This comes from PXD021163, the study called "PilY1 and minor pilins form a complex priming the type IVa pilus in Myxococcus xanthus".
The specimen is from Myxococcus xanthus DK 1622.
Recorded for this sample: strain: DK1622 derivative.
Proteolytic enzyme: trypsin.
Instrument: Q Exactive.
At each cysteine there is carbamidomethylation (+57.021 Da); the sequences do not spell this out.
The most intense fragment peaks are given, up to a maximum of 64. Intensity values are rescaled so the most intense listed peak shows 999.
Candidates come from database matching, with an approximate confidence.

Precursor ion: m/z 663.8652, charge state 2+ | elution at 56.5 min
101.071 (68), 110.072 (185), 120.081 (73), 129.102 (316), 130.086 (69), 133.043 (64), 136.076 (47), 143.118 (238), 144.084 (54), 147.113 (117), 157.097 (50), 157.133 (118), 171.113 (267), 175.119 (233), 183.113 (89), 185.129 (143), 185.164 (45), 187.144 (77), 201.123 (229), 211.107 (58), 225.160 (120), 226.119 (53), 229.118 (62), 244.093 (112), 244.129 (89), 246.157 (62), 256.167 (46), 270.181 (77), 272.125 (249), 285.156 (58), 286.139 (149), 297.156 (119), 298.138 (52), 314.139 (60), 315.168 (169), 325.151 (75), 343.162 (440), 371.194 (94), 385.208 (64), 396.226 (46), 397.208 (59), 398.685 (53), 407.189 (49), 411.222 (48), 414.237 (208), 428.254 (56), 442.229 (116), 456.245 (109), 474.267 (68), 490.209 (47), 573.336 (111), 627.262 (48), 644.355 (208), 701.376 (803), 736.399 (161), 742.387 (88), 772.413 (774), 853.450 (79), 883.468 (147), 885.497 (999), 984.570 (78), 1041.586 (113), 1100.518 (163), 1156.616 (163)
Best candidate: VADGVLAGPCLVR - 99%
Mass error: +2.5 ppm
Intensity explained: 66%
Interpreted peaks:
mz,ion
885.497,y8
701.376,y6
772.413,y7
343.162,b4
129.102,internal GV-28
171.113,b2
272.125,internal DGV
143.118,a2
175.119,y1
644.355,y5
414.237,a5
315.168,a4
1156.616,y11
286.139,b3
185.129,internal LA
157.133,internal LA-28
442.229,b5
1041.586,y10
244.093,internal ADG
984.570,y9
270.181,internal GVL
325.151,b4-18
133.043,imm C(cam)
385.208,internal DGVL
226.119,internal AGP
157.097,internal GV
Apparently also in the isolation window: EVGCFYVEVAR, charge 2, m/z 664.82; its peaks: b2 229.118, y2 246.157, y4 474.267, y5 573.336, y6 736.399, y7 883.468, y9 1100.518